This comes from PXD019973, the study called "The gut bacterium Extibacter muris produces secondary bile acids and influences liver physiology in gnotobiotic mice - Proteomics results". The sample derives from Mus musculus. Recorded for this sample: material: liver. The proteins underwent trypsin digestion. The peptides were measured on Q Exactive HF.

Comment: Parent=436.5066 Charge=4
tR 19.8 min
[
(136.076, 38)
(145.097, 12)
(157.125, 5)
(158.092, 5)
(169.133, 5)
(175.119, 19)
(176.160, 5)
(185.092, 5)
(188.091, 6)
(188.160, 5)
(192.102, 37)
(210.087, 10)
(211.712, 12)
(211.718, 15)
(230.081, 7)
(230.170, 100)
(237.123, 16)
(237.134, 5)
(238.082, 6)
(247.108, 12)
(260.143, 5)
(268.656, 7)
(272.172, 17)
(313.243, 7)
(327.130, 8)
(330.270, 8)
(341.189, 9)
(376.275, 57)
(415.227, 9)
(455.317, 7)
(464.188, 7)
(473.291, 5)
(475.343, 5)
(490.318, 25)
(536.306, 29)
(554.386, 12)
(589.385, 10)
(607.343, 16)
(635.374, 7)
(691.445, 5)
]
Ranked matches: {"K[TMT6plex]PVHPNDHVNK[TMT6plex]": "probable, 85%", "[TMT6plex]-KPVHPNDHVNK[TMT6plex]": "unlikely, 5%"}
Chemical formula: C72[13C]8H129N21[15N]2O20
Theoretical neutral mass: 1741.9993 Da
Error: -1.2 ppm
Matched intensity: 42%
Bonds covered: 6 of 10
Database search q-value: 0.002
Protein match: Fumarate hydratase, mitochondrial (Fh, P97807)
Location: 170-180
Protein's organism: Mus musculus
Precursor neutral mass: 1741.997 Da
Order not fixed by the main ion series: K1-P2, P5-H8
Ions assigned under the best match: 230.170 -> whole tag | 327.130 -> internal PND | 330.270 -> a1 | 376.275 -> y1 | 455.317 -> b2 | 464.188 -> internal HPND | 473.291 -> y2-NH3 | 490.318 -> y2 | 554.386 -> b3 | 589.385 -> y3 | 691.445 -> b4